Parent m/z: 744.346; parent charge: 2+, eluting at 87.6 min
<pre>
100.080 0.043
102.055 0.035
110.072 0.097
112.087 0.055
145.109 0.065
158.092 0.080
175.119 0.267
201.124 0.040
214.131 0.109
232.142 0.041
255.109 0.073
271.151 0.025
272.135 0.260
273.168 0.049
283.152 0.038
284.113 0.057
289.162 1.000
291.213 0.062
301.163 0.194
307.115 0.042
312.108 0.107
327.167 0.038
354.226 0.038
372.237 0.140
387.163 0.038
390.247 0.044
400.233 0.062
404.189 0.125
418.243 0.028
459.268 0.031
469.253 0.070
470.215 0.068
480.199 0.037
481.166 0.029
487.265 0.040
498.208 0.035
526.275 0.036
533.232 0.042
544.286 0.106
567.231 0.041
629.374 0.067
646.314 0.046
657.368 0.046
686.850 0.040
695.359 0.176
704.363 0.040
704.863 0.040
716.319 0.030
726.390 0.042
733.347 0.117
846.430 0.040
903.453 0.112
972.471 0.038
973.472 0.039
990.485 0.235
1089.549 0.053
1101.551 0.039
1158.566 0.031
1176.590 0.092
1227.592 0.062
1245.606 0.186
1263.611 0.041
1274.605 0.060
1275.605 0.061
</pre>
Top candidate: [+144.1021]-S[+79.9663]SVSGISLEDNR - 0.80; alternatively [+144.1021]-SS[+79.9663]VSGISLEDNR - 0.15
From protein: PDZ and LIM domain protein 4 (Pdlim4, P70271)
Precursor neutral mass: 1486.677 Da
Interpreted peaks, taking the likeliest candidate:
102.055 imm(E)
112.087 imm(R-17)
145.109 whole tag
158.092 y_1-17
175.119 y_1
201.124 int IS
271.151 y_2-18
272.135 y_2-17
284.113 a_1
289.162 y_2
301.163 b_2-98
312.108 b_1
387.163 y_3-17
400.233 b_3-98
404.189 y_3
470.215 a_3
480.199 b_3-18
487.265 b_4-98
498.208 b_3
533.232 y_4
544.286 b_5-98
567.231 b_4-18
646.314 y_5
657.368 b_6-98
695.359 prec-98^2
716.319 y_6-17
733.347 y_6
846.430 y_7
903.453 y_8
972.471 y_9-18
973.472 y_9-18+i
990.485 y_9
1089.549 y_10
1101.551 b_10-98
1158.566 y_11-18
1176.590 y_11

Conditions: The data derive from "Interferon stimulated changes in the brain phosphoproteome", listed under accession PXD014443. Source organism: Mus musculus. Sample conditions: material: primary astrocytes; extract: singly phosphorylated peptides; fraction: 2. Digestion enzyme: trypsin. The peptides were measured on Q Exactive.